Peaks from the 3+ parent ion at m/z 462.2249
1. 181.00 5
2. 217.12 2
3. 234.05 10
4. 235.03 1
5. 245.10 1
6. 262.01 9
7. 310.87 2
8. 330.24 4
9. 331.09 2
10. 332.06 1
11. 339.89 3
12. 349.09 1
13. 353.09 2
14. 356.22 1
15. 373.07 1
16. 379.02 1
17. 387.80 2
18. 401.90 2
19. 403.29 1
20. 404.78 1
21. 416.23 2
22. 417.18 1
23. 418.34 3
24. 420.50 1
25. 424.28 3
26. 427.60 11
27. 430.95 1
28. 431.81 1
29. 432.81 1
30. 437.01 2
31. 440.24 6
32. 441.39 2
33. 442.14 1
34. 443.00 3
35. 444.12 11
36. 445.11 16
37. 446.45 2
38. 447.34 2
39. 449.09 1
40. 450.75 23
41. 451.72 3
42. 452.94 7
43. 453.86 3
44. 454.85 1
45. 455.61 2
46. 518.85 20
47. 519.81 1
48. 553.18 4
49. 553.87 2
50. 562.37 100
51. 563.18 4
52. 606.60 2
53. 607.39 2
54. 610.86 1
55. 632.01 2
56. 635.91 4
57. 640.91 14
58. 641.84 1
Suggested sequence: NFSFDDQSIRR (confidence 0.99)
Mods: none; Chemical formula: C59H89N19O20; Calculated mass: 1383.6531 Da; Error: -0.2 ppm; Intensity explained: 59%; Cleavages seen: 7 of 10; Source protein: GH11283p (Nmda1, Q7JRM9)
Fragment annotation:
234.05  a2
262.01  b2
330.24  y5^2
387.80  y6^2
427.60  b7^2
444.12  y3
445.11  y7^2
518.85  y8^2 or b9-H2O^2
562.37  y9^2
635.91  y10^2

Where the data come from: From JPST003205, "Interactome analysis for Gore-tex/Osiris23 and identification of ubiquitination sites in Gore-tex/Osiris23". Species: Drosophila melanogaster. Experimental condition: strain: Schneider 2 (S2) cells; material: cultured cells; medium: Sf-900II serum-free medium. The protein sample was treated with trypsin for digestion. Expect fragment mass errors of up to 0.5 m/z.